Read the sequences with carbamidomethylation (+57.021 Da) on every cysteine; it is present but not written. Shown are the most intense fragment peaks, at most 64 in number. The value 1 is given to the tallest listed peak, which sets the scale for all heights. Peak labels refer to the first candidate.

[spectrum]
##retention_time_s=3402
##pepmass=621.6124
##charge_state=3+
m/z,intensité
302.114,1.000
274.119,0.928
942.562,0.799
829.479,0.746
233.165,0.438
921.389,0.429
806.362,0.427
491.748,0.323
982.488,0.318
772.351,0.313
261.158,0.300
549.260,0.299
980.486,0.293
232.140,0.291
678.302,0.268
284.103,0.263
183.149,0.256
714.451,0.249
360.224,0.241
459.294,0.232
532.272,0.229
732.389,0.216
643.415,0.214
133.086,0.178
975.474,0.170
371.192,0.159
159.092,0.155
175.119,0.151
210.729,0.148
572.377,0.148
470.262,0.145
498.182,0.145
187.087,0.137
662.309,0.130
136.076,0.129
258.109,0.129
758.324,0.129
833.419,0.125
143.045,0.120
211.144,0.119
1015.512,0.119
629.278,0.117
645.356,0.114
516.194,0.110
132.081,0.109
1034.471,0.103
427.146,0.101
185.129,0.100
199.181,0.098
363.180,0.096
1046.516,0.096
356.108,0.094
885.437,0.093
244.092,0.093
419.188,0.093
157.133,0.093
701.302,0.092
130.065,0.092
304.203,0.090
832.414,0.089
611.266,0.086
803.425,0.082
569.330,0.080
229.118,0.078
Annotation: y1 at 175.119 | y2 at 232.140 | y3 at 363.180 | y4 at 549.260 | y5 at 678.302 | y7 at 806.362 | y8 at 921.389 | y9 at 1034.471 | b5 at 516.194 | b6 at 629.278 | b7 at 758.324 | b3-H2O at 356.108 | b4-H2O at 427.146 | b5-H2O at 498.182 | b6-H2O at 611.266 | int. DGA at 244.092 | int. DAA at 258.109 | int. DAAI at 371.192 | immonium W at 159.092
Proposed sequence: EEDAAIEALDGAEWMGR
How sure: 99%
Runners-up: none close
Modified residues: none | Molecular formula: C78H119N21O30S | Intensity explained: 24% | Bonds covered: 11 of 16 | Neutral mass: 1861.815 Da | Stretches of unproven order: E1-A5, G11-A12

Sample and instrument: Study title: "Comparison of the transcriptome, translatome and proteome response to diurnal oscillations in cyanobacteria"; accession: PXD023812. The material is from Synechocystis sp. PCC 6803 substr. GT-I. Sample conditions: strain: PCC 6803 substrain GT-I; material: cells; medium: BG-11; setting: turbidostat photobioreactor, artificial day-night light regime, 7% CO2. The peptides result from digestion with trypsin. Fragmentation by HCD; spectra measured on Q Exactive HF.